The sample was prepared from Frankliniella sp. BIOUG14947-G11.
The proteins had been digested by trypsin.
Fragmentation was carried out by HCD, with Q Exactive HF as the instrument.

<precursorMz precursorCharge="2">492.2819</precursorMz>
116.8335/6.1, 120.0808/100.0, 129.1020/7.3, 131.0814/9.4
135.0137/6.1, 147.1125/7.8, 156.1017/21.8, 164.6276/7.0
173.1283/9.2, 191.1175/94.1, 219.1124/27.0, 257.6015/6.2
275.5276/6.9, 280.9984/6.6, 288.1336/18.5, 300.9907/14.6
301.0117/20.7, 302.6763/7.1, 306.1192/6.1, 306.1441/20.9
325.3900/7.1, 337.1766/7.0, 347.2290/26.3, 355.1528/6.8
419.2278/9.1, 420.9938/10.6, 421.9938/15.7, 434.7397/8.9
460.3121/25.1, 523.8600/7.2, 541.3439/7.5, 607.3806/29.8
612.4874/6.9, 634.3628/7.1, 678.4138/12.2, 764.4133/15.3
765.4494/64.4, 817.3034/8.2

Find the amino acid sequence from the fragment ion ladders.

Precursor m/z 492.2819, charge 2+, neutral mass 982.549 Da.

y ions in order from the C-terminus, measured from water plus a proton (19.018):
y1 147.1125: +128.0947 = K
y 347.2290: +200.1165 = a gap (could be L/I + S, or T + V, in either order)
y 460.3121: +113.0831 = L/I
y 607.3806: +147.0685 = F
y 678.4138: +71.0332 = A
y 765.4494: +87.0356 = S
From the last y ion to the intact peptide (MH+): 218.11 = a gap (could be A + F, in either order)

Reading from the N-terminal end, the b series starts at a proton (1.007):
b2 219.1124: +218.1051 = a gap (could be A + F, in either order)
b3 306.1441: +87.0317 = S

The steps fix <gap 218.1051>SAFL<gap 200.1165>K, where a mass stands for residues that they leave open. L is written for L/I.

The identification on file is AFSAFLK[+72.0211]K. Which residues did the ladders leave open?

The gap of 218.1051 is AF, calculated 218.106.
The gap of 200.1165 is K[+72.0211], calculated 200.116.
The peptide's calculated mass is 982.549 Da.

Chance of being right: 90%
Fragment assignments:
- y1+, 147.1125
- y2+, 347.2290
- y3+, 460.3121
- y4+, 607.3806
- y5+, 678.4138
- y6+, 765.4494
- b2+, 219.1124
- b3+, 306.1441
- b7++, 419.2278
- y1-H2O+, 129.1020
- b3-H2O+, 288.1336
- a2+, 191.1175
- immonium F, 120.0808